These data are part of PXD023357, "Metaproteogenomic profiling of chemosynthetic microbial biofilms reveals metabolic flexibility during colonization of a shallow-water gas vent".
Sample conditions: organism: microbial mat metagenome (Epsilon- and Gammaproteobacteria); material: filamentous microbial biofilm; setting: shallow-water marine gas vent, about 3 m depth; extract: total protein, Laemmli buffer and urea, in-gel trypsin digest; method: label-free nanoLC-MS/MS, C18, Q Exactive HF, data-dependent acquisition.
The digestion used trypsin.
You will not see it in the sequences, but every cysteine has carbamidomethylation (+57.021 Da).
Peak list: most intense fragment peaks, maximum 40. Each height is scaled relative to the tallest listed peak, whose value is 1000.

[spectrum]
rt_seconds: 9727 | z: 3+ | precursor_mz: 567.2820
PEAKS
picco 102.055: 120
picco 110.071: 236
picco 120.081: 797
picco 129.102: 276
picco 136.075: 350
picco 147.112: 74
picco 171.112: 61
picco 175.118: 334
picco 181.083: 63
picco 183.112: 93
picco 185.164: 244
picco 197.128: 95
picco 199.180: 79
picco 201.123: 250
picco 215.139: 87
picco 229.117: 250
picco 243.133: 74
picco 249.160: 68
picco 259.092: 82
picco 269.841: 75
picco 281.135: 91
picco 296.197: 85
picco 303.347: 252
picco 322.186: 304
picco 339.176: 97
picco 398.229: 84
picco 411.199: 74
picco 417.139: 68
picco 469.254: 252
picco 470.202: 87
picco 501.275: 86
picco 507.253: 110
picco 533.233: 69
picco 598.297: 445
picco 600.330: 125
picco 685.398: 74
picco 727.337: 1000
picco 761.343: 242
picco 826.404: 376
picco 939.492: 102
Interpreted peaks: 175.12 [y1 +R], 322.19 [y2 +F], 469.25 [y3 +F], 598.30 [y4 +E], 727.34 [y5 +E], 826.40 [y6 +V], 939.49 [y7 +L], 533.23 [b5], 761.34 [b7 +VE], 129.10 [a2], 201.12 [int VE-CO], 215.14 [int EL-CO], 229.12 [int VE], 243.13 [int EL], 259.09 [int EE], 102.06 [immonium E], 120.08 [immonium F]
Leading candidate: VGNFDVELVEEFFR (99%)
Modified residues: none; Precursor error: -0.7 ppm; Matched intensity: 65%; Backbone bonds with an ion: 8 of 13; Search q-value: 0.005; Order not shown by the fragments: V1-D5, V6-E7